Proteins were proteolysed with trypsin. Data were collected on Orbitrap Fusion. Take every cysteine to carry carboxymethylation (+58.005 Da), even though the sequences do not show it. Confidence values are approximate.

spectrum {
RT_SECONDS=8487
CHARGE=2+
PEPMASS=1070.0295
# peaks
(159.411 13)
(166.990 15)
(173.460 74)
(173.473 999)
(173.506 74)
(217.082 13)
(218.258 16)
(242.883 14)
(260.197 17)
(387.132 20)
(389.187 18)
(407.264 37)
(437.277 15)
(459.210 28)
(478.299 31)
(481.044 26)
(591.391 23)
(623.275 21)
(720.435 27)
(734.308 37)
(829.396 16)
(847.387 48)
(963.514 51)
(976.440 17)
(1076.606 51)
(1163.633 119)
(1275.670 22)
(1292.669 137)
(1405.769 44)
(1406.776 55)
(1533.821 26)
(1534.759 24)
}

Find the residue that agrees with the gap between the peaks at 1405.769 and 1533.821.
The spacing comes out at 128.052. That corresponds to glutamine (Q), residue mass 128.059.

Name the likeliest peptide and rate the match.
TDLEM(+15.99)QIESLNEELAFLK
Conf.: 0.99

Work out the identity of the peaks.
b2+ 217.082
y2+ 260.197
internal M(+15.99)QI 389.187
y3+ 407.264
b4+ 459.210
y4+ 478.299
y5+ 591.391
y6+ 720.435
b6+ 734.308
b7+ 847.387
y8+ 963.514
b8+ 976.440
y9+ 1076.606
y10+ 1163.633
y11-NH3+ 1275.670
y11+ 1292.669
y12+ 1405.769
y12+ 13C 1406.776
y13+ 1533.821

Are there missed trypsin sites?
No.

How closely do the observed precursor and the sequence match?
The expected m/z is 1070.0299, making the error -0.4 ppm.